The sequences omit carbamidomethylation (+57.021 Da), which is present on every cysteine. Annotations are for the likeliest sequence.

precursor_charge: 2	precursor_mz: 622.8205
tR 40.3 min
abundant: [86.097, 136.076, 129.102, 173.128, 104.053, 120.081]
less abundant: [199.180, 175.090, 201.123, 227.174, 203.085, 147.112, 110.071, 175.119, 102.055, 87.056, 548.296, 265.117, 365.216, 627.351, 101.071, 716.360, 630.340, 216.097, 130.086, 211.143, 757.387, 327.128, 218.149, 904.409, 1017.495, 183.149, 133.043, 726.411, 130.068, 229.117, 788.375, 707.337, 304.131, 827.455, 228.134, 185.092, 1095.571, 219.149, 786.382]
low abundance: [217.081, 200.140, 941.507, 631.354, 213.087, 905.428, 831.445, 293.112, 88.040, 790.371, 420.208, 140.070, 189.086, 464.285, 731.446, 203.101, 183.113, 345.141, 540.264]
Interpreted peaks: 147.112 y1; 218.149 y2; 365.216 y3; 464.285 y4; 627.351 y5; 726.411 y6; 827.455 y7; 941.507 y8; 203.085 b2; 304.131 b3; 129.102 y1-H2O; 130.086 y1-NH3; 200.140 y2-H2O; 201.123 y2-NH3; 1095.571 y10-H2O; 548.296 y10-H2O 2+; 175.090 a2; 87.056 imm N; 104.053 imm M; 120.081 imm F; 136.076 imm Y
First choice: MATNTVYVFAK, confident, 99%
Formula: C57H89N13O16S; Theoretical neutral mass: 1243.6271 Da; Precursor error: -0.5 ppm; Bond coverage: 9 of 10; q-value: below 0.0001; Source protein: DNA-directed RNA polymerase II subunit RPB2 (POLR2B, P30876); Position in protein: 200-210

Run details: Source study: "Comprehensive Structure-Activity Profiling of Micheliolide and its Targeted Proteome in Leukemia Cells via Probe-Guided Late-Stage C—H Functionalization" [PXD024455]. The material is from Homo sapiens. Sample details: strain: M9-ENL1; material: cell lysate; extract: neutravidin pull-down with biotinylated micheliolide probe. Proteins were digested with trypsin. Run on Q Exactive Plus, fragmented with HCD.